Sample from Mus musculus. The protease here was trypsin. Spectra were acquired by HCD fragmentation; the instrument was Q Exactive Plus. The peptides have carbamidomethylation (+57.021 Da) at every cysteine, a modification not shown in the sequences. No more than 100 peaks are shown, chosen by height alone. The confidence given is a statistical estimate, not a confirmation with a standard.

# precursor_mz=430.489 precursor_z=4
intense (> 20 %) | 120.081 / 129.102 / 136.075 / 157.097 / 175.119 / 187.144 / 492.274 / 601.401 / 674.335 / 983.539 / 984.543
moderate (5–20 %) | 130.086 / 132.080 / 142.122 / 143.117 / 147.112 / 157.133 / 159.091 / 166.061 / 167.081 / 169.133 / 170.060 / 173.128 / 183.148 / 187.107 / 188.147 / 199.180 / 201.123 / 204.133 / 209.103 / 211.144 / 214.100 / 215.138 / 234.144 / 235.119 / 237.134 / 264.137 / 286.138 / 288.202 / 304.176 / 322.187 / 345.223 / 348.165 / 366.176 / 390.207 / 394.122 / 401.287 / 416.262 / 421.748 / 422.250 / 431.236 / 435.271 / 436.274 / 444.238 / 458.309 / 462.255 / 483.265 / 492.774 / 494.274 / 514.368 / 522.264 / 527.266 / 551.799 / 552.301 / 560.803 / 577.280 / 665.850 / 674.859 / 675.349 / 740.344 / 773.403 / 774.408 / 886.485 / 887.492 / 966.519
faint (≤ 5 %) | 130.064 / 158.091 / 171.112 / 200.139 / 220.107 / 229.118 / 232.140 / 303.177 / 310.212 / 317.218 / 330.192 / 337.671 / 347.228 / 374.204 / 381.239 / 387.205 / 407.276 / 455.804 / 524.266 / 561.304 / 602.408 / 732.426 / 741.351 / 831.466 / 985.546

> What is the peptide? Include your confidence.
TLGVEVHPLVFHTNR (near certain, 99%)

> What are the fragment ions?
| m/z | ion |
|---|---|
| 175.119 | y1 |
| 390.207 | y3 |
| 527.266 | y4 |
| 264.137 | y4²⁺ |
| 674.335 | y5 |
| 337.671 | y5²⁺ |
| 773.403 | y6 |
| 387.205 | y6²⁺ |
| 886.485 | y7 |
| 983.539 | y8 |
| 492.274 | y8²⁺ |
| 560.803 | y9²⁺ |
| 374.204 | y9³⁺ |
| 674.859 | y11²⁺ |
| 483.265 | y12³⁺ |
| 215.138 | b2 |
| 158.091 | y1-NH3 |
| 966.519 | y8-NH3 |
| 551.799 | y9-H2O²⁺ |
| 665.850 | y11-H2O²⁺ |
| 187.144 | a2 |
| 286.138 | internal GVE |
| 310.212 | internal PLV |
| 348.165 | internal EVH-H2O |
| 366.176 | internal EVH |
| 120.081 | imm. F |
| 188.147 | a2 iso1 |
| 492.774 | y8²⁺ iso1 |
| 552.301 | y9-H2O²⁺ iso1 |
| 561.304 | y9²⁺ iso1 |
| 774.408 | y6 iso1 |
| 887.492 | y7 iso1 |
| 984.543 | y8 iso1 |
| 985.546 | y8 iso2 |

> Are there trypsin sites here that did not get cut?
No.

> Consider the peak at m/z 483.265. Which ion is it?
The ion observed at m/z 483.265 is y12³⁺. It represents the last 12 residues (VEVHPLVFHTNR), charge 3+.

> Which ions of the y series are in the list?
y1, y3, y4, y5, y6, y7, y8, y9, y11 and y12.

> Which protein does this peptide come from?
GTP-binding nuclear protein Ran (Ran, P62827), residues 42 to 56.